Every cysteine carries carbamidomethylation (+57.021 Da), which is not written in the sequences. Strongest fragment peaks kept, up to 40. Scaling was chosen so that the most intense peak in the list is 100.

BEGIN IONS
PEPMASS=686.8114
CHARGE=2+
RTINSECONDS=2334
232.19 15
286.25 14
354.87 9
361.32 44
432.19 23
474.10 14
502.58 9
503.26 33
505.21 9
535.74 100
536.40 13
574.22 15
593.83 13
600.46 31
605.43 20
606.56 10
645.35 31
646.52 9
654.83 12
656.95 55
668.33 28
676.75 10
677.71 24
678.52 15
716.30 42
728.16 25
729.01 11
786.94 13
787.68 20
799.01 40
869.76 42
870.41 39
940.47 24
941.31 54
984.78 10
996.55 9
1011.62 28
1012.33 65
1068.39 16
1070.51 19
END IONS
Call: (ac)-MEPDAAAAAAAGER
Match probability: 99%
Calculated monoisotopic mass: 1371.6089 Da
Precursor mass error: -0.5 ppm
Matched intensity: 61%
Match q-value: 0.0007
Source protein: Expressed protein (LOC_Os11g34190, Q2R2Z3)
Position in protein: 1-14
Protein's organism: Oryza sativa
Stretches of unproven order: P3-A6, G12-R14
Assigned peaks:
ion	m/z
y3	361.32
y4	432.19
y5	503.26
y12++	535.74
y6	574.22
y13++	600.46
y7	645.35
y7 13C	646.52
b6	656.95
prec-H2O++	677.71
y8	716.30
b7	728.16
b7 13C	729.01
b9	870.41
b10	941.31
b11	1012.33
y12	1070.51

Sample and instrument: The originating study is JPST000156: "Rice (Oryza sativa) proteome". The sample derives from Oryza sativa. Experimental condition: material: undifferentiated cultured cells; extract: tryptic digest; fraction: SCX flow-through. Protease used: trypsin. Fragmentation by CID; spectra measured on LTQ Orbitrap. Fragments were measured at unit resolution, so match them within 0.5 m/z.